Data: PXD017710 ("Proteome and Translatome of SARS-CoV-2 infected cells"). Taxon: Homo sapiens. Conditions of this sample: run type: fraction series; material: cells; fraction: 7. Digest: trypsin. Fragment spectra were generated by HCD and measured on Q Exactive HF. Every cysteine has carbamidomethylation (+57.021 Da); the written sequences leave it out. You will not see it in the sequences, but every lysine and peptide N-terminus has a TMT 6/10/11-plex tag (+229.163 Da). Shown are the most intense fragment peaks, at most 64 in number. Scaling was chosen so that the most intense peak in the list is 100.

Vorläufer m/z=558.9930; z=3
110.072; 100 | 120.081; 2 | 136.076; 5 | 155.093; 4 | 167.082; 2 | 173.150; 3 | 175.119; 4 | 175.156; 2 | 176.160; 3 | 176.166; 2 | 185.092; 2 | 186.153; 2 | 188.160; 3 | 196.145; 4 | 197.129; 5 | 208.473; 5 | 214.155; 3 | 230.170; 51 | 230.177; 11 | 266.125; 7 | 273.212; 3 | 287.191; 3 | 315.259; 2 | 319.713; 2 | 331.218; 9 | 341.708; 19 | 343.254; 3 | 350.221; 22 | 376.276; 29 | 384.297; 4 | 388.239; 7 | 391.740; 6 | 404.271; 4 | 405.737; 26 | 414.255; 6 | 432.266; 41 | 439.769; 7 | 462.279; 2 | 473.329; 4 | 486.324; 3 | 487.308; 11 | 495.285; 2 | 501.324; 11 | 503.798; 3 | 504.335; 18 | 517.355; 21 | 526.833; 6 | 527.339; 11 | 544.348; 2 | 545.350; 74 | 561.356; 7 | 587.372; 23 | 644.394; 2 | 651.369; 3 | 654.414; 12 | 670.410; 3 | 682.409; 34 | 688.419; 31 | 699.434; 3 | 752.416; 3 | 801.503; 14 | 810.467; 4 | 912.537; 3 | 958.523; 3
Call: TTIHQLTM(ox)QK (99%)
Chemical formula: C67[13C]8H129N17[15N]2O21S
Calculated monoisotopic mass: 1673.9540 Da
Share of listed intensity explained: 77%
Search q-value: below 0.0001
Source protein: Desmoplakin (DSP, P15924)
Position in protein: 1375-1384
Neutral mass: 1673.957 Da
Peak assignments: 376.276 [y1], 504.335 [y2], 651.369 [y3], 752.416 [y4], 331.218 [b1], 432.266 [b2], 545.350 [b3], 682.409 [b4], 341.708 [b4(2+)], 810.467 [b5], 405.737 [b5(2+)], 462.279 [b6(2+)], 486.324 [y2-H2O], 487.308 [y2-NH3], 587.372 [y3-CH4SO], 688.419 [y4-CH4SO], 801.503 [y5-CH4SO], 414.255 [b2-H2O], 527.339 [b3-H2O], 503.798 [b7-H2O(2+)], 404.271 [a2], 517.355 [a3], 654.414 [a4], 266.125 [int HQ], 110.072 [imm H], 230.170 [whole tag]